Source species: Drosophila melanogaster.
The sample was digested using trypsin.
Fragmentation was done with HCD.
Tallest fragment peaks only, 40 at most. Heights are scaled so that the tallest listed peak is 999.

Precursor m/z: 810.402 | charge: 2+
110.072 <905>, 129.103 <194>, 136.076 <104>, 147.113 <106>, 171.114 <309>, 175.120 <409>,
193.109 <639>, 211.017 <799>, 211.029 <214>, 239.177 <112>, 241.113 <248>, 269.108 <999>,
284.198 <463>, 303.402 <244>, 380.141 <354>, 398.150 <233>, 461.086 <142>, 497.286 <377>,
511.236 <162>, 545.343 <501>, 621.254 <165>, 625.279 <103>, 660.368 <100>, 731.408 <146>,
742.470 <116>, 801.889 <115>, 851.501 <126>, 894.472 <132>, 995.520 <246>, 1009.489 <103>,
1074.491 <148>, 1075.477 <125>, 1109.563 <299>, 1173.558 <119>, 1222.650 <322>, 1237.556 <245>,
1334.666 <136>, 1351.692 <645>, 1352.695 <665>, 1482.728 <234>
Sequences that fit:
1. HMELNTYADKIER - almost certain
Calculated mass: 1618.7773 Da; Bonds covered: 10 of 12; Protein match: Probable isocitrate dehydrogenase [NAD] subunit alpha, mitochondrial (Idh3a, Q9VWH4); Position in protein: 332-344; Species: Drosophila melanogaster; Precursor neutral mass: 1618.789 Da; Residues whose order the peaks leave open: K10-E12
Ion assignments: y1 +R = 175.120; y4 +KIE = 545.343; y5 +D = 660.368; y6 +A = 731.408; y7 +Y = 894.472; y8 +T = 995.520; y9 +N = 1109.563; y10 +L = 1222.650; y11 +E = 1351.692; y12 +M = 1482.728; b2 +HM = 269.108; b3 +E = 398.150; b4 +L = 511.236; b5 +N = 625.279; y11-NH3 = 1334.666; b3-H2O = 380.141; a2 = 241.113; precursor-NH3^2 = 801.889; imm. H = 110.072; imm. Y = 136.076; y11+i = 1352.695